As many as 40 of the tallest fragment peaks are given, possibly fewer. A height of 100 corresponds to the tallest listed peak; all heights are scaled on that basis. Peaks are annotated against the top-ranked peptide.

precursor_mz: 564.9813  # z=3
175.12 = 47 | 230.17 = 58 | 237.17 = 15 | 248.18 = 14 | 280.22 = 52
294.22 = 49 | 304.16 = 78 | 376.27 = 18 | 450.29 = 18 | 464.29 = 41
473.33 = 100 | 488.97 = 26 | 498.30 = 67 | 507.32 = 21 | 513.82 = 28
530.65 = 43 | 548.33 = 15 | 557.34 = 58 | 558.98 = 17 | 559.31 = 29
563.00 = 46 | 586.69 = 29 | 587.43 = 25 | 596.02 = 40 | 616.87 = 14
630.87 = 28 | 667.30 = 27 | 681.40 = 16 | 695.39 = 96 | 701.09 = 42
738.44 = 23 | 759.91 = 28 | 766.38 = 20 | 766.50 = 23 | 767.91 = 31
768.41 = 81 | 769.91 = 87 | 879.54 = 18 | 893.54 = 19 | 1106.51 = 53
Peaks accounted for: y1 +R 175.12 | y2 +E 304.16 | y5 +SFE 667.30 | y6 +V 766.38 | y9 +PNE 1106.51 | b1 +[+229.1629]-K[+229.1629] 587.43 | b1(2+) 294.22 | b4(2+) +PNE 464.29 | b5(2+) +V 513.82 | b6(2+) +S 557.34 | b7(2+) +F 630.87 | b8(2+) +E 695.39 | b9(2+) +E 759.91 | b6-H2O(2+) 548.33 | p-H2O(3+) 558.98 | p-NH3(3+) 559.31 | intact tag 230.17
Proposed peptides:
- [+229.1629]-K[+229.1629]PNEVSFEER (99%)
Chemical formula: C69[13C]8H123N17[15N]2O23
Precursor error: -1.6 ppm
Intensity explained: 45%
Cleavages seen: 7 of 9
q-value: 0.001
Source protein: L-arabinitol 4-dehydrogenase (CTHT_0073860, G0SHY8)
Precursor neutral mass: 1691.922 Da

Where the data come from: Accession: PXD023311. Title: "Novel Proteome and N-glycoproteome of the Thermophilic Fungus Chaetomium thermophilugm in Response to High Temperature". Source organism: Thermochaetoides thermophila. Experimental condition: strain: CGMCC 3.17990; material: mycelium; medium: CCM medium; time: 3 days growth; temperature: 30, 50 and 55 °C mixed in one TMT set; fraction: 13. The protease used was trypsin. Mass spectrometer Q Exactive Plus, fragmentation HCD.